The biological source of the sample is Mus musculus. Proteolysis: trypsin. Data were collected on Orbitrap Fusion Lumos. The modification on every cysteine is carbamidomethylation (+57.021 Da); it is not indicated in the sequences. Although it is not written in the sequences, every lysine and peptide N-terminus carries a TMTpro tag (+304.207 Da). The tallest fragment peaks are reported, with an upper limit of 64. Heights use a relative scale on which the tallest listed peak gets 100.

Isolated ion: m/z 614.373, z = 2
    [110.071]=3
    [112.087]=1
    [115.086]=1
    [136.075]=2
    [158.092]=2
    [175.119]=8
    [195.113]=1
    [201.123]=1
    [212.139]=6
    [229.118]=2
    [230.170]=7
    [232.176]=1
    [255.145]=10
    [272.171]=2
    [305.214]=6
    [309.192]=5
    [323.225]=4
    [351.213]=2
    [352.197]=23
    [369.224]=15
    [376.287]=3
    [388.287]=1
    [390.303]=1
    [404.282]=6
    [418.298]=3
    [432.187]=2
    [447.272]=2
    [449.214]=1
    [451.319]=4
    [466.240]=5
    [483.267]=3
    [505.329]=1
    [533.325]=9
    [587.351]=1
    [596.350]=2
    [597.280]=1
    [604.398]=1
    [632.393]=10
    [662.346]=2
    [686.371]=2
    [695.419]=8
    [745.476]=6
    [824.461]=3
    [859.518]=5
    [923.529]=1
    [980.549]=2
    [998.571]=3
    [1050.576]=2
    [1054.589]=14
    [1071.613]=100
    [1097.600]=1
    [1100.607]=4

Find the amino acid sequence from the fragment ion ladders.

The precursor sits at m/z 614.373 with charge 2+, so the neutral mass is 1226.731 Da.

Beginning at water plus a proton (19.018), read the y ions from the C-terminus:
y1 175.119: +156.101 = R
y2 272.171: +97.052 = P
y3 369.224: +97.053 = P
y4 483.267: +114.043 = N
y5 596.350: +113.083 = L/I
y6 695.419: +99.069 = V
y7 824.461: +129.042 = E
Interval from the last y ion to the full peptide (MH+): 403.28 = V with the terminal +304.21

Series: b; read from: N-terminus; start: a proton (1.007):
b1 404.282: +403.275 = V with the terminal +304.21
b2 533.325: +129.043 = E
b3 632.393: +99.068 = V
b4 745.476: +113.083 = L/I
b5 859.518: +114.042 = N
Remaining mass between the last b ion and MH+ - H2O: 350.21 = a gap that this step does not resolve

The sequence assigned to this spectrum is VEVLNPPR, and its computed mass is 1226.731 Da. The masses do not tell L from I, so that choice is not read from the ladders.

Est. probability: 99%
Assigned peaks:
112.087 immonium R-NH3
158.092 y1-NH3+
175.119 y1+
255.145 y2-NH3+
272.171 y2+
305.214 intact tag
351.213 y3-H2O+
352.197 y3-NH3+
369.224 y3+
376.287 a1+
404.282 b1+
466.240 y4-NH3+
483.267 y4+
505.329 a2+
533.325 b2+
596.350 y5+
604.398 a3+
632.393 b3+
695.419 y6+
745.476 b4+
824.461 y7+
859.518 b5+